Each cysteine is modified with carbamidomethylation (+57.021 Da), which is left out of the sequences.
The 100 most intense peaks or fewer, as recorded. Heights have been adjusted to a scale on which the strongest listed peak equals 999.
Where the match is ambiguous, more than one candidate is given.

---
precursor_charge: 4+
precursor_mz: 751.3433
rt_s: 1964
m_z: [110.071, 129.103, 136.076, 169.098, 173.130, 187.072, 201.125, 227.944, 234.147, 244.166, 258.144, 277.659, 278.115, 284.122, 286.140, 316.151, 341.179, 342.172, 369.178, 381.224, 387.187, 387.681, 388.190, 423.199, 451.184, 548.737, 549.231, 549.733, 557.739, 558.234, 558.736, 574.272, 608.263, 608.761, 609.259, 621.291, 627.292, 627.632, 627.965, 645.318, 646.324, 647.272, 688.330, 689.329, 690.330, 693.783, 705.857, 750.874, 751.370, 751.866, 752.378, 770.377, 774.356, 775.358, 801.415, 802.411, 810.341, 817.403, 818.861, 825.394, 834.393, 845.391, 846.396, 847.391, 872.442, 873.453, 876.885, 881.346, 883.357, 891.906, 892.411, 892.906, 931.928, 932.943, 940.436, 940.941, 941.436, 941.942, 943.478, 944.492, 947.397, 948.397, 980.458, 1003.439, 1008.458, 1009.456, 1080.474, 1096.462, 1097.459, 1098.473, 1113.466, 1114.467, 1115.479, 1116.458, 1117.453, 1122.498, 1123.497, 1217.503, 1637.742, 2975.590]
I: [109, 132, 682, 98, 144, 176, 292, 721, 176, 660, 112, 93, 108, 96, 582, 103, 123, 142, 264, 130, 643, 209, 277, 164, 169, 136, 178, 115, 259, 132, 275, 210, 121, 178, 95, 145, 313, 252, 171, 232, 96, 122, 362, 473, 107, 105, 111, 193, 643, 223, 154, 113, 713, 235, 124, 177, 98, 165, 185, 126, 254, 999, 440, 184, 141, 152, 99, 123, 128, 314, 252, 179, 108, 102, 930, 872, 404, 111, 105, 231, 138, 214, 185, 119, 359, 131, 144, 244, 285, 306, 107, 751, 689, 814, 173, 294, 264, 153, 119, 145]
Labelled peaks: 244.166: y_2, 381.224: y_3, 834.393: y_14++, 891.906: y_15++, 940.436: y_16++, 627.292: y_16+++, 574.272: b_5, 645.318: b_6, 774.356: b_7, 387.681: b_7++, 845.391: b_8, 423.199: b_8++, 1008.458: b_9, 129.103: y_1-H2O, 825.394: y_14-H2O++, 931.928: y_16-NH3++, 980.458: a_9, 258.144: internal ASV, 110.071: H immonium, 136.076: Y immonium, 627.632: y_16+++ isotope, 627.965: y_16+++ 2nd isotope, 646.324: b_6 isotope, 775.358: b_7 isotope, 846.396: b_8 isotope, 892.411: y_15++ isotope, 892.906: y_15++ 2nd isotope, 940.941: y_16++ isotope, 941.436: y_16++ 2nd isotope, 941.942: y_16++ 3rd isotope, 1009.456: b_9 isotope
Ranking:
- RASVCAEAYN(+0.98)PDEEEDDAESRIIHPK (0.35)
- RASVCAEAYNPDEEEDDAESRIIHPK isolated at M+1 (0.05)
- none of these (0.60)
Observed mass: 3001.344 Da

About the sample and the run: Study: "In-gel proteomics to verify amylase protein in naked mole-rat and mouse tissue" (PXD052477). The study covers Mus musculus and Heterocephalus glaber. Recorded for this sample: extract: in-gel tryptic digest. The digestion used trypsin. Fragment spectra were generated by HCD and measured on Orbitrap Exploris 480.